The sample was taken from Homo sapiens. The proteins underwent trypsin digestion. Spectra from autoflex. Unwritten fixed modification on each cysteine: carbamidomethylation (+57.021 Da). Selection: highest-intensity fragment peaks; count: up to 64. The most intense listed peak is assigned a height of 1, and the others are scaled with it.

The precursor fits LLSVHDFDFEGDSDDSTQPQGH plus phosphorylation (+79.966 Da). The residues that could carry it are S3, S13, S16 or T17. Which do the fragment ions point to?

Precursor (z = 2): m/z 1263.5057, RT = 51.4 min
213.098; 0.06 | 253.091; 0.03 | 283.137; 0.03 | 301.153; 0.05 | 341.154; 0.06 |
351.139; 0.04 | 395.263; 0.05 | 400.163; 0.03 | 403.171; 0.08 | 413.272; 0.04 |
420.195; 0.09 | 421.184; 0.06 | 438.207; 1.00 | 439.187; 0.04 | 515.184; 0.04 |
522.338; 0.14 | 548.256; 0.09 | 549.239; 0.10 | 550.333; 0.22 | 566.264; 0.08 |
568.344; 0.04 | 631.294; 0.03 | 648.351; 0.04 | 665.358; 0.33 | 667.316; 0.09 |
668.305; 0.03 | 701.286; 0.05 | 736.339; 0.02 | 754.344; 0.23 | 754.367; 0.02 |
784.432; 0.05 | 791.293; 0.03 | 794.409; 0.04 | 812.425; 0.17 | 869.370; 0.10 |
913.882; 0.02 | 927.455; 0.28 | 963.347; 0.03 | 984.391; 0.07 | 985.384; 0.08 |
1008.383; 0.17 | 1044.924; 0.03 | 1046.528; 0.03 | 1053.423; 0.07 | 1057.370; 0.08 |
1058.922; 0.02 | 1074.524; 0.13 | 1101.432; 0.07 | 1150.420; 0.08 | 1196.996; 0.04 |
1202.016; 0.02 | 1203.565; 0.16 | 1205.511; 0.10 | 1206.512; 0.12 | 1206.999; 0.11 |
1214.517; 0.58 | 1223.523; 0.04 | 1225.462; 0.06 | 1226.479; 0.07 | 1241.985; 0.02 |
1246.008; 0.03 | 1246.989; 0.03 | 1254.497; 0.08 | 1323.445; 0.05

Fits S13, not S16: y7 at 754.344, y8 at 869.370 and y9 at 984.391. S13, not T17, is consistent with y6 at 667.316, y7 at 754.344 and y8 at 869.370. Placement on S13 fits b5 at 550.333, b6 at 665.358 and b8 at 927.455; placement on S3 does not. The modification is located at S13, i.e. LLSVHDFDFEGDS[Phospho]DDSTQPQGH.

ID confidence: 99%
Interpreted peaks: 438.207 = y4 | 1214.517 = prec-H3PO4 2+ | 665.358 = b6 | 927.455 = b8 | 754.344 = y7 | 550.333 = b5 | 1008.383 = y18-H3PO4 2+ | 812.425 = b7 | 1203.565 = b10 | 522.338 = a5 | 1074.524 = b9 | 549.239 = y5-NH3 | 869.370 = y8 | 420.195 = y4-H2O | 667.316 = y6 | 566.264 = y5 | 1150.420 = y20 2+ | 1057.370 = y18 2+ | 1254.497 = prec-H2O 2+ | 1053.423 = y10-H3PO4 | 1101.432 = y20-H3PO4 2+ | 984.391 = y9 | 341.154 = y3 | 213.098 = y2 | 421.184 = y4-NH3 | 1225.462 = y12-H3PO4 | 395.263 = b4-H2O | 784.432 = a7 | 1323.445 = y12 | 515.184 = int. HDFD | 794.409 = b7-H2O | 413.272 = b4 | 1046.528 = a9 | 400.163 = int. HDF | 283.137 = int. PQG | 253.091 = int. HD | 736.339 = y7-H2O